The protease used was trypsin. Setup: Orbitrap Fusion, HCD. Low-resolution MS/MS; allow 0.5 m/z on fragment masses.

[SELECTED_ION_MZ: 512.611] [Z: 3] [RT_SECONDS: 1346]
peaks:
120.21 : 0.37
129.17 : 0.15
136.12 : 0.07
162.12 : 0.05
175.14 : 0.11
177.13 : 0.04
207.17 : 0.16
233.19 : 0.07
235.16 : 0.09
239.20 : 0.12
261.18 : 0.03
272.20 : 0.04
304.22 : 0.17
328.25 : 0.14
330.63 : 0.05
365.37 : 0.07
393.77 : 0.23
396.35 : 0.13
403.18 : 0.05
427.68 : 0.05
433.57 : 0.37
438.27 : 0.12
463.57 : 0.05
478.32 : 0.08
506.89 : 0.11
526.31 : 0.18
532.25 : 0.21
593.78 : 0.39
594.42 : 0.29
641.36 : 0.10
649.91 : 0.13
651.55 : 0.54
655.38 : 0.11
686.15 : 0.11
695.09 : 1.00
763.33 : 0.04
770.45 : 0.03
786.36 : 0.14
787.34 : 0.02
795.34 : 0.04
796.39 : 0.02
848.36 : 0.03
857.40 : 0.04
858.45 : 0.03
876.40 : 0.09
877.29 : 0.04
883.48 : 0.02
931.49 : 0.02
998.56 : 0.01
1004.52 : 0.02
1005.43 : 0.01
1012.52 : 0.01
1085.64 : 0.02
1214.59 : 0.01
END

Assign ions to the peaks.
m/z 120.21: Imm-F
m/z 175.14: y1
m/z 207.17: a2
m/z 235.16: b2
m/z 304.22: y2
m/z 330.63: y5++
m/z 396.35: y10+++
m/z 506.89: precursor-H2O+++
m/z 532.25: y4
m/z 593.78: y10++
m/z 651.55: y11++
m/z 686.15: y12-H2O++
m/z 695.09: y12++
m/z 763.33: b7
m/z 876.40: b8
m/z 877.29: b8 iso1
m/z 931.49: y8
m/z 1004.52: b9
m/z 1005.43: b9 iso1
m/z 1085.64: b10-H2O

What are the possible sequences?
1. FSDVRTGLKVEER	99%

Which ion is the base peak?
The ion y12++ accounts for m/z 695.09: the last 12 residues (SDVRTGLKVEER), charge 2+.